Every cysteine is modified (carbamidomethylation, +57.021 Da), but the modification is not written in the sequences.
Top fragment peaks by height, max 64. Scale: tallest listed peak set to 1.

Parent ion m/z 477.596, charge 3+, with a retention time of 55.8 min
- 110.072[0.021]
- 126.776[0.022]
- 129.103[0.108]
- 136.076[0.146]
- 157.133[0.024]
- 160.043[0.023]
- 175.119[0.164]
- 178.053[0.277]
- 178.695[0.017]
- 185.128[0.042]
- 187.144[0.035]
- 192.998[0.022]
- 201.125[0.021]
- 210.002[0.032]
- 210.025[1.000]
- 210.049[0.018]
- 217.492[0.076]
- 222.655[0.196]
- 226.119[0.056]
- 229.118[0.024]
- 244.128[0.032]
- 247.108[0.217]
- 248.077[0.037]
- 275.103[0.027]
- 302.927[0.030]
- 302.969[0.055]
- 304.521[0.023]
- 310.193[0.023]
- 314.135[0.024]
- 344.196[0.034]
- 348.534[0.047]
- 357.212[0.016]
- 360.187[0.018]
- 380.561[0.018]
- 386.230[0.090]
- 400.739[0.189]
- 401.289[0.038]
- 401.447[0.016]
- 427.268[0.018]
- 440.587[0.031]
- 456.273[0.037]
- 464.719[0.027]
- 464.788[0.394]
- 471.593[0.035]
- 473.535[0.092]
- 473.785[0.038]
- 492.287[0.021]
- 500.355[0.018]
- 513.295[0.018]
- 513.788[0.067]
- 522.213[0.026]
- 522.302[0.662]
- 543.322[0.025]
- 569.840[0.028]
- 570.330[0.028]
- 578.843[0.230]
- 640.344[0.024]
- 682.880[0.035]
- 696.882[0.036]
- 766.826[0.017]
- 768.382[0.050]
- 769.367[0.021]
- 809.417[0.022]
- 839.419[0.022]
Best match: (pyro)-QYIDKLNELRR (confidence 0.99)
Modifications: cyclisation to pyroglutamate on the N-terminus | Chemical formula: C63H103N19O19 | Calculated monoisotopic mass: 1429.7678 Da | Bond coverage: 8 of 10 | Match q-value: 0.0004
Marked peaks:
- 110.072[0.021] ?
- 126.776[0.022] ?
- 129.103[0.108] ?
- 136.076[0.146] imm. Y
- 157.133[0.024] ?
- 160.043[0.023] ?
- 175.119[0.164] y1
- 178.053[0.277] ?
- 178.695[0.017] ?
- 185.128[0.042] ?
- 187.144[0.035] ?
- 192.998[0.022] ?
- 201.125[0.021] internal-ID-CO
- 210.002[0.032] ?
- 210.025[1.000] ?
- 210.049[0.018] ?
- 217.492[0.076] ?
- 222.655[0.196] y3^2
- 226.119[0.056] ?
- 229.118[0.024] internal-ID
- 244.128[0.032] internal-DK
- 247.108[0.217] a2
- 248.077[0.037] ?
- 275.103[0.027] b2
- 302.927[0.030] ?
- 302.969[0.055] ?
- 304.521[0.023] ?
- 310.193[0.023] ?
- 314.135[0.024] ?
- 344.196[0.034] y5^2
- 348.534[0.047] y8^3
- 357.212[0.016] internal-IDK
- 360.187[0.018] a3
- 380.561[0.018] ?
- 386.230[0.090] y9^3
- 400.739[0.189] y6^2
- 401.289[0.038] ?
- 401.447[0.016] ?
- 427.268[0.018] ?
- 440.587[0.031] y10^3
- 456.273[0.037] y7-NH3^2
- 464.719[0.027] ?
- 464.788[0.394] y7^2
- 471.593[0.035] precursor-H2O^3
- 473.535[0.092] ?
- 473.785[0.038] ?
- 492.287[0.021] ?
- 500.355[0.018] ?
- 513.295[0.018] y8-H2O^2
- 513.788[0.067] y8-NH3^2
- 522.213[0.026] ?
- 522.302[0.662] y8^2
- 543.322[0.025] ?
- 569.840[0.028] y9-H2O^2
- 570.330[0.028] y9-NH3^2
- 578.843[0.230] y9^2
- 640.344[0.024] ?
- 682.880[0.035] ?
- 696.882[0.036] ?
- 766.826[0.017] ?
- 768.382[0.050] ?
- 769.367[0.021] ?
- 809.417[0.022] ?
- 839.419[0.022] ?

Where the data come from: Species sampled: Homo sapiens. The sample: strain: HEK293; material: cells; extract: FLAG immunoprecipitation. Proteins were proteolysed with trypsin. The fragmentation method was HCD, and the measurements were made on Q Exactive HF.